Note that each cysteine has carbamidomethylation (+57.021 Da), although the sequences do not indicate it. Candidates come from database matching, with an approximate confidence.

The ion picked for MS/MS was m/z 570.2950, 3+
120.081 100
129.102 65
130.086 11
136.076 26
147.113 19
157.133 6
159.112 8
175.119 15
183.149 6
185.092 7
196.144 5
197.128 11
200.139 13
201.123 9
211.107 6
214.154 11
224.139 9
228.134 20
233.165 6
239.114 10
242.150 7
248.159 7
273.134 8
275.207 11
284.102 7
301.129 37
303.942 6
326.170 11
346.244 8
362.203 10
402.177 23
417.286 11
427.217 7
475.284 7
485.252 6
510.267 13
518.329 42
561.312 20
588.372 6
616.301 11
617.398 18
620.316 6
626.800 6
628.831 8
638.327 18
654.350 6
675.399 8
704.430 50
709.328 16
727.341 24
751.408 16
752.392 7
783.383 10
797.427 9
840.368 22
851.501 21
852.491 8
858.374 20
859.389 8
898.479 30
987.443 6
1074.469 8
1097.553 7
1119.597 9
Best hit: YHTPLDMFSVTAAKK (99%)
Mods: none; Chemical formula: C78H121N19O22S; Calculated monoisotopic mass: 1707.8654 Da; Error: -1.3 ppm; Matched intensity: 63%; Bonds covered: 11 of 14; Source protein: Nebulin (Neb, A0A571BF58); Location: 1620-1634; Taxon: Mus musculus; Observed mass: 1707.863 Da
Marked peaks: F immonium at 120.081; y1-H2O at 129.102; y1-NH3 at 130.086; Y immonium at 136.076; y1 at 147.113; internal AK at 200.139; internal VT at 201.123; internal HT at 239.114; a2 at 273.134; y2 at 275.207; b2 at 301.129; internal PLD at 326.170; y3 at 346.244; b3 at 402.177; y4 at 417.286; internal TPLD at 427.217; y5 at 518.329; y6 at 617.398; y12++ at 654.350; y7 at 704.430; b6-H2O at 709.328; b6 at 727.341; b7-H2O at 840.368; y8 at 851.501; b7 at 858.374; b8-H2O at 987.443; b9-H2O at 1074.469

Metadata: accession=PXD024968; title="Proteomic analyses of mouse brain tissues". Source species: Mus musculus. The proteins underwent trypsin digestion. The instrument in this experiment was Q Exactive HF; ions were fragmented by HCD.